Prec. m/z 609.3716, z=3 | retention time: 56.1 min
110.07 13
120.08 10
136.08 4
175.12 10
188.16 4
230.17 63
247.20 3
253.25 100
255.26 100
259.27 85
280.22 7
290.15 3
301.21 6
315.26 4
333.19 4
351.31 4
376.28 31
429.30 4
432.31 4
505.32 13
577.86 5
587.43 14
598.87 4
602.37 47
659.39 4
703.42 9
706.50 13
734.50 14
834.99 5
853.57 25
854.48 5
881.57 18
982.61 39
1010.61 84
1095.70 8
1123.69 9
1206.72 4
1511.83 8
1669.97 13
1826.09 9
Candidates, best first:
1. (tmt)-K(tmt)FFEITPEK(tmt), 50%
2. (tmt)-K(tmt)FFELTPEK(tmt), 50%
The sequence fits with Ile and with Leu.
Marked peaks for the first candidate:
110.07 13 ?
120.08 10 imm. F
136.08 4 ?
175.12 10 ?
188.16 4 ?
230.17 63 whole tag
247.20 3 ?
253.25 100 ?
255.26 100 ?
259.27 85 ?
280.22 7 ?
290.15 3 ?
301.21 6 ?
315.26 4 ?
333.19 4 ?
351.31 4 ?
376.28 31 y1
429.30 4 ?
432.31 4 ?
505.32 13 y2
577.86 5 ?
587.43 14 b1
598.87 4 ?
602.37 47 y3
659.39 4 ?
703.42 9 y4
706.50 13 a2
734.50 14 b2
834.99 5 ?
853.57 25 a3
854.48 5 ?
881.57 18 b3
982.61 39 a4
1010.61 84 b4
1095.70 8 ?
1123.69 9 b5
1206.72 4 b6-H2O
1511.83 8 ?
1669.97 13 ?
1826.09 9 ?

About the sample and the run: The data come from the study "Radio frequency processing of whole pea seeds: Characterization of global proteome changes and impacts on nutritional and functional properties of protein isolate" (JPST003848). Sampled organism(s): Lathyrus oleraceus subsp. oleraceus. The sample: material: seed protein isolate. The proteins had been digested by trypsin. Acquisition instrument: Q Exactive.